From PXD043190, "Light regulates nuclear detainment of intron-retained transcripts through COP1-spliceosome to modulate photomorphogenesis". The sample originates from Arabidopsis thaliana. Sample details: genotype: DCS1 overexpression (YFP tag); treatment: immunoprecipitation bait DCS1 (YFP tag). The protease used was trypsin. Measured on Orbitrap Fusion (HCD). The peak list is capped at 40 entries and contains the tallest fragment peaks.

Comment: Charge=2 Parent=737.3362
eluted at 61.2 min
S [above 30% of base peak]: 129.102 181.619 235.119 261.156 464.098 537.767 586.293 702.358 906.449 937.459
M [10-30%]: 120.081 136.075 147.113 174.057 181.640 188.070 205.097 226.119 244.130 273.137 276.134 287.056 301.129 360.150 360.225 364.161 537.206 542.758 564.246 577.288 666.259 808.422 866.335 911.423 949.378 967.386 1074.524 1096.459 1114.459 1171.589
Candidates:
- (ac)-MEPHEAETFVNK, probability 99%
Modifications: acetylation on the N-terminus | Calculated monoisotopic mass: 1472.6606 Da
Annotation: 586.29 (y10++) | 261.16 (y2) | 129.10 (y1-H2O) | 235.12 (int. PH) | 537.77 (y9++) | 937.46 (y8) | 866.34 (b7) | 1096.46 (b9-H2O) | 666.26 (b5) | 967.39 (b8) | 808.42 (y7) | 147.11 (y1) | 1171.59 (y10) | 120.08 (F immonium) | 244.13 (y2-NH3) | 949.38 (b8-H2O) | 360.23 (y3) | 537.21 (b4) | 564.25 (int. PHEAE) | 360.15 (b6-H2O++) | 364.16 (int. EPH) | 174.06 (b1) | 1074.52 (y9) | 577.29 (y10-H2O++) | 1114.46 (b9)